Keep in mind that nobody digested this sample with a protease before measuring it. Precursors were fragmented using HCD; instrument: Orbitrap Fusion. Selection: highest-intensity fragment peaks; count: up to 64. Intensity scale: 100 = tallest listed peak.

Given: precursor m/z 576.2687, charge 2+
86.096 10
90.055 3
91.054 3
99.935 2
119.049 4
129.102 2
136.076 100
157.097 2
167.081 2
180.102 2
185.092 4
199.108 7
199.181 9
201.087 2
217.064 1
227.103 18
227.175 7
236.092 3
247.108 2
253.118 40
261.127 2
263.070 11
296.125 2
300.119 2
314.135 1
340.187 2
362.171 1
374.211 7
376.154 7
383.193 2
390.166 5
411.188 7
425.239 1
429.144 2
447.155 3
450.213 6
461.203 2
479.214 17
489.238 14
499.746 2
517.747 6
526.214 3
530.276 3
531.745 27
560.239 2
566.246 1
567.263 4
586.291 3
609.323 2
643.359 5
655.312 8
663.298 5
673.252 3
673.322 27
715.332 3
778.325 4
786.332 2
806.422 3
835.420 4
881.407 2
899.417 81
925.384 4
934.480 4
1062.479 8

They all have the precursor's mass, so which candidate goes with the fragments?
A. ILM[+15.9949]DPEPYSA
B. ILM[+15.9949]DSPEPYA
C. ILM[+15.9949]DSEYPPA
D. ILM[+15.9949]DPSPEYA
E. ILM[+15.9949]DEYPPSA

Answer: D
For the b and y ions, the match counts are 10 for A, 11 for B, 7 for C, 13 for D and 7 for E.

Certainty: 0.99
Annotated peaks: 90.055: y1 +A, 253.118: y2 +Y, 479.214: y4 +PE, 566.246: y5 +S, 663.298: y6 +P, 778.325: y7 +D, 227.175: b2 +IL, 374.211: b3 +M[+15.9949], 489.238: b4 +D, 586.291: b5 +P, 673.322: b6 +S, 899.417: b8 +PE, 1062.479: b9 +Y, 461.203: y4-H2O, 425.239: b4-CH4SO, 609.323: b6-CH4SO, 655.312: b6-H2O, 835.420: b8-CH4SO, 881.407: b8-H2O, 199.181: a2, 567.263: precursor-H2O(2+), 157.097: int. PS-CO, 167.081: int. PS-H2O, 185.092: int. PS, 199.108: int. PE-CO, 227.103: int. PE, 261.127: int. LM[+15.9949], 263.070: int. M[+15.9949]D, 296.125: int. SPE-H2O, 300.119: int. DPS, 314.135: int. SPE, 376.154: int. LM[+15.9949]D, 390.166: int. PEY, 411.188: int. PSPE, 447.155: int. M[+15.9949]DPS, 86.096: Imm-L/I, 136.076: Imm-Y